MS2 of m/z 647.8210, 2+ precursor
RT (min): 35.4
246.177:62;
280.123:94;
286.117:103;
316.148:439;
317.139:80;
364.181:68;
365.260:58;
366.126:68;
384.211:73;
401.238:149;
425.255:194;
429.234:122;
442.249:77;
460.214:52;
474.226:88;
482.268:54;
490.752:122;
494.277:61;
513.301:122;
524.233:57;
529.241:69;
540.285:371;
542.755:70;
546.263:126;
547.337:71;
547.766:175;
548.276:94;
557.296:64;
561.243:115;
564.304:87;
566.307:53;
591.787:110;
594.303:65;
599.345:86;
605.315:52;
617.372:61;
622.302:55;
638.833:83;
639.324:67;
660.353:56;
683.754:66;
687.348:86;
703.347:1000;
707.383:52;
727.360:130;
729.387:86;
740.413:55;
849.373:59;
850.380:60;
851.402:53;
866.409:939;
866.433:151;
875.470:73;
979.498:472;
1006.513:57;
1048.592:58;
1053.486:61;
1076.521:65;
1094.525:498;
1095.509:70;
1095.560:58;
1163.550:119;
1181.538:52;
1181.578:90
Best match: LSDLYYDIHR
How sure: near certain, 99%
Alternatives: none close
Theoretical neutral mass: 1293.6354 Da; Matched intensity: 57%; Bonds covered: 7 of 9; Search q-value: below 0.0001; From protein: Dedicator of cytokinesis protein 10 (DOCK10, Q96BY6); Order taken from the database: I8-R10
Assigned peaks: y5 703.347; y6 866.409; y8 1094.525; y7 979.498; b3 316.148; y4 540.285; y3 425.255; y8^2 547.766; a4 401.238; b4 429.234; y9-H2O 1163.550; y9 1181.578; int(YDIH) 529.241; y8-H2O 1076.521; y6-NH3 13C 850.380; y6-NH3 849.373

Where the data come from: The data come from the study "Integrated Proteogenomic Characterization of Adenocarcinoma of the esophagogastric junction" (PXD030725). The sample comes from Homo sapiens. Conditions of this sample: material: esophagogastric junction tissue. Proteolysis: trypsin. Tandem mass spectra were obtained on autoflex.